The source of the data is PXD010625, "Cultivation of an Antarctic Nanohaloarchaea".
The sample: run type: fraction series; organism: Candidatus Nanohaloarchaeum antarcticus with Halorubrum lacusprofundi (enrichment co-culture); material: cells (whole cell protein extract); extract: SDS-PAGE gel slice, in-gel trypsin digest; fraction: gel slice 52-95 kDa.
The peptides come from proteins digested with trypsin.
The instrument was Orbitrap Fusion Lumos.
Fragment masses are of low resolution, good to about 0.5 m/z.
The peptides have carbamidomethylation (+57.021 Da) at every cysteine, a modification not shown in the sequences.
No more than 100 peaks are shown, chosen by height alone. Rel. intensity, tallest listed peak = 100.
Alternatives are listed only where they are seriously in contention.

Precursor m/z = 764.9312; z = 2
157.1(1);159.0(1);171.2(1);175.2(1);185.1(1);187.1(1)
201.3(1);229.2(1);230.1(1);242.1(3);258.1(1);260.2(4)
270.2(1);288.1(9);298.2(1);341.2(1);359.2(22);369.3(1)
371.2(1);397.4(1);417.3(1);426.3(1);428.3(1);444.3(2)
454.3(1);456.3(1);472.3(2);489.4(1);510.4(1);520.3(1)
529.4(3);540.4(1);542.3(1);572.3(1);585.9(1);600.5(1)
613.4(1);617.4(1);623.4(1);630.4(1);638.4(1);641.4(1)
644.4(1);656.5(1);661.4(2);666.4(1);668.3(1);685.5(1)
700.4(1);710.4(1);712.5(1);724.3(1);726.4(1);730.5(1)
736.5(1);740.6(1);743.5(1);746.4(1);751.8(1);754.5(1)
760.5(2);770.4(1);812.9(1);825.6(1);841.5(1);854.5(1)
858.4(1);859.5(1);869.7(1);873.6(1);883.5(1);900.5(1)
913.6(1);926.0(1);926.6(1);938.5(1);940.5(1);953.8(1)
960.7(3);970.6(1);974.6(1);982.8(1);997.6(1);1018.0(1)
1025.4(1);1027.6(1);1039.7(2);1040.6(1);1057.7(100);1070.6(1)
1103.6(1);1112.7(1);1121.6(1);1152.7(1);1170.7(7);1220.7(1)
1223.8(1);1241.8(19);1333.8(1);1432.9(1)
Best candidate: TWAIPSLVMLLER (99%)
Elemental formula: C71H117N17O18S
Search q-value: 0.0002
Fragment ions:
ion	m/z
y6	760.5
y8	960.7
y9	1057.7
y9++	529.4
y10	1170.7
y11	1241.8
b2	288.1
b3	359.2
y9-H2O	1039.7
a2	260.2
a4	444.3